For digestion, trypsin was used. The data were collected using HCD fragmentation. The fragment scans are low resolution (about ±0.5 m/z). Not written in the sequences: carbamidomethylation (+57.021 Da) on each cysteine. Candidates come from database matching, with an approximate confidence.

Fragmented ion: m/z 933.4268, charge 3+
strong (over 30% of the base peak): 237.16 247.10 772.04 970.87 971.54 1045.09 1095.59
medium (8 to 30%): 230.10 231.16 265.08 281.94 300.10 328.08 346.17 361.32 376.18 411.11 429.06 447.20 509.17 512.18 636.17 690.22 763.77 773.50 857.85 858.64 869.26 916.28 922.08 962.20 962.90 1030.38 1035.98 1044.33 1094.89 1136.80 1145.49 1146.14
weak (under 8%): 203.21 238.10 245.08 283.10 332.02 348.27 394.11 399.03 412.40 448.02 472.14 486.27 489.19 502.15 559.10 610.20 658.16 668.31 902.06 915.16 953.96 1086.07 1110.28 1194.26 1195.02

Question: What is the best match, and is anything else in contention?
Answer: YTEDTTFPEGDLRNEQEHFKGER (0.99)

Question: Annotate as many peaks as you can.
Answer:
237.16,a2
247.10,b2-H2O
265.08,b2
361.32,y3
376.18,b3-H2O
394.11,b3
489.19,y4
509.17,b4
610.20,b5
763.77,b13++
772.04,y12++
773.50,y6
857.85,y14++
962.20,y16-H2O++
970.87,y16++
1030.38,y8
1086.07,y18-H2O++
1136.80,y19-H2O++
1145.49,y19++
1194.26,y20-H2O++

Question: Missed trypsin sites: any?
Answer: 2, after R13 and K20.

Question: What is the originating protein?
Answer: Aldo-keto reductase IolS (iolS, P46336), residues 215 to 237.

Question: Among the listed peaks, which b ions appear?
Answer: b2, b3, b4, b5 and b13.

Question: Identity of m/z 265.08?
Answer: m/z 265.08 corresponds to b2, i.e. the first 2 residues (YT), charge 1+.